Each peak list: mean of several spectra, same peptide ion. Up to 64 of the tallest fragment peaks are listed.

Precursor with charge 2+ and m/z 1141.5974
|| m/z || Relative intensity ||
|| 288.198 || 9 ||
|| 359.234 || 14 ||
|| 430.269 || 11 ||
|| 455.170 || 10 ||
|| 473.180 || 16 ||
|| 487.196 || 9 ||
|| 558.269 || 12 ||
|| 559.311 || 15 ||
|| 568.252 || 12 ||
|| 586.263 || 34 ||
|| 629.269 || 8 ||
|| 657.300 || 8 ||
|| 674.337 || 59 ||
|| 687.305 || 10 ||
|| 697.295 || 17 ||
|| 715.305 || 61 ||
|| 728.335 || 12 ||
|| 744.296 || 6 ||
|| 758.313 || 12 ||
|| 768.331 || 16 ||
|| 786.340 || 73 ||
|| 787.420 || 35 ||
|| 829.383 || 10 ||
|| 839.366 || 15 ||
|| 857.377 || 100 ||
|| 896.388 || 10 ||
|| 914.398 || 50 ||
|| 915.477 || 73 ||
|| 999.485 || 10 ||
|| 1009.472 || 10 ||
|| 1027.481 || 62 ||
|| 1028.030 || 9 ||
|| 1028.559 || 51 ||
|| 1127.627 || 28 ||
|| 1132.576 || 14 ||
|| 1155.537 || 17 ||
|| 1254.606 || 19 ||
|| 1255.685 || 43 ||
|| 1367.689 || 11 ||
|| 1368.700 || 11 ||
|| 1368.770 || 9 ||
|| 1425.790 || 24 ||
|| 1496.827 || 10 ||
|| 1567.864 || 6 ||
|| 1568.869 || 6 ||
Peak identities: 288.198 (y2 +LR), 359.234 (y3 +A), 430.269 (y4 +A), 559.311 (y5 +E), 674.337 (y6 +D), 787.420 (y7 +I), 915.477 (y8 +Q), 1028.559 (y9 +I), 1127.627 (y10 +V), 1255.685 (y11 +Q), 1368.770 (y12 +I), 1425.790 (y13 +G), 1496.827 (y14 +A), 1567.864 (y15 +A), 473.180 (b4), 586.263 (b5 +L), 715.305 (b6 +E), 786.340 (b7 +A), 857.377 (b8 +A), 914.398 (b9 +G), 1027.481 (b10 +I), 1155.537 (b11 +Q), 1254.606 (b12 +V), 1367.689 (b13 +I), 455.170 (b4-H2O), 568.252 (b5-H2O), 697.295 (b6-H2O), 768.331 (b7-H2O), 839.366 (b8-H2O), 896.388 (b9-H2O), 1009.472 (b10-H2O), 558.269 (a5), 687.305 (a6), 829.383 (a8), 999.485 (a10), 1132.576 (p-H2O^2+), 487.196 (internal EDLE), 1368.700 (b13 13C), 1568.869 (y15 13C)
Proposed peptide: EVEDLEAAGIQVIQIDEAALR - secure
Molecular formula: C98H164N26O36
Residues whose order the peaks leave open: E1-D4, L20-R21

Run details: The sample derives from Zea mays. Precursor fragmentation: CID.